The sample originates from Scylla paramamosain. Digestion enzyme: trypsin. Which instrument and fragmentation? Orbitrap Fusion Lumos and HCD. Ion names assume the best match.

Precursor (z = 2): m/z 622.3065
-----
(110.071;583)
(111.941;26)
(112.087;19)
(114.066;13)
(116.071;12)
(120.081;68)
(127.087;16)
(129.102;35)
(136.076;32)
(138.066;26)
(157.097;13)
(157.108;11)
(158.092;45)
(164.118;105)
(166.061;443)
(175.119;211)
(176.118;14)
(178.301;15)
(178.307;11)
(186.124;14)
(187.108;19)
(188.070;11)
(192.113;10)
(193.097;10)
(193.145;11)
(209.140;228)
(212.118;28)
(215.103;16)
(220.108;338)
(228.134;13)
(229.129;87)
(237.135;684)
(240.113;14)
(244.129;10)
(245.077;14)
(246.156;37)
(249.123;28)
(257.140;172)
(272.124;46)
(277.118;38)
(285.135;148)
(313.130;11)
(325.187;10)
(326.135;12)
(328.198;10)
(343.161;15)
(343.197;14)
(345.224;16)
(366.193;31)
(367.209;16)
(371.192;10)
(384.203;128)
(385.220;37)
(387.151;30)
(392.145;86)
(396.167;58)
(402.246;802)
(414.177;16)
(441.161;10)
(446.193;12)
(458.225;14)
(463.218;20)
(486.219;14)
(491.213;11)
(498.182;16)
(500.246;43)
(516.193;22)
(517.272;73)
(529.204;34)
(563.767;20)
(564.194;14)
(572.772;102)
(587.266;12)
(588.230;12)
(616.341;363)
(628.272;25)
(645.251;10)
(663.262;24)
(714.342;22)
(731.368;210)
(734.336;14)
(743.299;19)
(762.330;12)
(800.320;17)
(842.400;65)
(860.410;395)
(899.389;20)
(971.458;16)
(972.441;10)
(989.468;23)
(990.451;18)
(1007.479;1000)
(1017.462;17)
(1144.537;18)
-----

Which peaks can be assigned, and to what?
110.071 = immonium H, 112.087 = immonium R-NH3, 120.081 = immonium F, 129.102 = internal GV-CO, 157.097 = internal GV, 157.108 = y1-H2O, 158.092 = y1-NH3, 175.119 = y1, 187.108 = internal DV-CO, 209.140 = a2, 215.103 = internal DV, 228.134 = internal GVA, 229.129 = y2-NH3, 237.135 = b2, 245.077 = internal ED, 246.156 = y2, 249.123 = internal FE-CO, 257.140 = internal HF-CO, 272.124 = internal VDG, 277.118 = internal FE, 285.135 = internal HF, 328.198 = y3-NH3, 343.161 = internal DGVA, 345.224 = y3, 371.192 = internal VDGV, 384.203 = b3, 385.220 = y4-NH3, 387.151 = internal DVDG, 392.145 = internal FED, 396.167 = internal HFE-H2O, 402.246 = y4, 414.177 = internal HFE, 491.213 = internal FEDV, 500.246 = y5-NH3, 517.272 = y5, 529.204 = internal HFED, 563.767 = y10-H2O++, 572.772 = y10++, 616.341 = y6, 628.272 = b5, 714.342 = y7-NH3, 731.368 = y7, 842.400 = y8-H2O, 860.410 = y8, 899.389 = b8, 989.468 = y9-H2O, 990.451 = y9-NH3, 1007.479 = y9, 1144.537 = y10

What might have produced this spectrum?
1. VHFEDVDGVAR (confidence 99%)

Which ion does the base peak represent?
Peak at m/z 1007.479, assigned y9: the last 9 residues (FEDVDGVAR), charge 1+.

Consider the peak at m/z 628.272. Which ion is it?
Assignment for m/z 628.272: b5, i.e. the first 5 residues (VHFED), charge 1+.

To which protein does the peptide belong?
Tyrosinase copper-binding domain-containing protein (O3P69_015327, A0AAW0T3R8), residues 298 to 308.